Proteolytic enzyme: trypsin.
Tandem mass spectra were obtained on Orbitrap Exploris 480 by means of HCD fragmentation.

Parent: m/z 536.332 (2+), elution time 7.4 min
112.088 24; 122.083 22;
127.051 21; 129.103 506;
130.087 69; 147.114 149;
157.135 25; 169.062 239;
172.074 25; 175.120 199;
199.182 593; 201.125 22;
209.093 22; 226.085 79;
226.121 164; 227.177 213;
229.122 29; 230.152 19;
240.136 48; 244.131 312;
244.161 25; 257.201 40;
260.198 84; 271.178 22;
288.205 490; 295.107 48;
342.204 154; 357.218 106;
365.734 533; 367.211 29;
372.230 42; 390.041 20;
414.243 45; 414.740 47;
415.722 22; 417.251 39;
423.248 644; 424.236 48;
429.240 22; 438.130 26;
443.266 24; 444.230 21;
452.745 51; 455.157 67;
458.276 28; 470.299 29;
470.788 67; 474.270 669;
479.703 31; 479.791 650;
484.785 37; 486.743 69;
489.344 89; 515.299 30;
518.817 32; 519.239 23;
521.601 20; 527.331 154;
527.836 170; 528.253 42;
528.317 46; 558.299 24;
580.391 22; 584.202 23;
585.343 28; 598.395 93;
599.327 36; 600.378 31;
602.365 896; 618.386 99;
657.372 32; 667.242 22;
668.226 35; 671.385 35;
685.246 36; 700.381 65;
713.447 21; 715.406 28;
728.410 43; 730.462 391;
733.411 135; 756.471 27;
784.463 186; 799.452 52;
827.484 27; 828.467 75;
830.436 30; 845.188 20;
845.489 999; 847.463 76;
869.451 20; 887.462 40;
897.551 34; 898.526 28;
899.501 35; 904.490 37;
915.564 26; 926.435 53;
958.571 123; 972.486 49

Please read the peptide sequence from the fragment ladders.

Converting the precursor at m/z 536.332 (2+) to neutral mass gives 1070.649 Da.

With water plus a proton (19.018) as the starting point, the y ladder from the C-terminus reads:
y1 175.120: +156.102 = R
y2 288.205: +113.085 = L/I
y3 417.251: +129.046 = E
y4 474.270: +57.019 = G
y5 602.365: +128.095 = K
y6 730.462: +128.097 = K
y7 845.489: +115.027 = D
y8 958.571: +113.082 = L/I
Last y ion to MH+: 113.09 = L/I

Here is the b series, read from the N-terminus and starting from a proton (1.007):
b2 227.177: +226.170 = a mass that would fit L/I + L/I
b3 342.204: +115.027 = D
b4 470.299: +128.095 = K
b5 598.395: +128.096 = K
b? 784.463: +186.068 = a gap, perhaps W, or A + D, or E + G
b? 897.551: +113.088 = L/I
Last b -> MH+ - H2O (whole peptide): 156.10 = R

This spectrum was matched to LLDKKGELR, which has a computed mass of 1070.645 Da. The ladders do not distinguish L from I.

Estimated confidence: high, 99%
Fragment ions: 175.120 y1, 288.205 y2, 417.251 y3, 474.270 y4, 602.365 y5, 730.462 y6, 365.734 y6 2+, 845.489 y7, 423.248 y7 2+, 958.571 y8, 479.791 y8 2+, 227.177 b2, 342.204 b3, 470.299 b4, 598.395 b5, 784.463 b7, 897.551 b8, 271.178 y2-NH3, 585.343 y5-NH3, 357.218 y6-NH3 2+, 827.484 y7-H2O, 828.467 y7-NH3, 414.243 y7-H2O 2+, 414.740 y7-NH3 2+, 470.788 y8-H2O 2+, 580.391 b5-H2O, 199.182 a2, 527.331 parent-H2O 2+, 201.125 LD-CO internal, 229.122 LD internal, 244.131 DK internal, 257.201 KK internal, 443.266 KKGE internal, 112.088 Imm-R-NH3, 527.836 parent-H2O 2+ isotope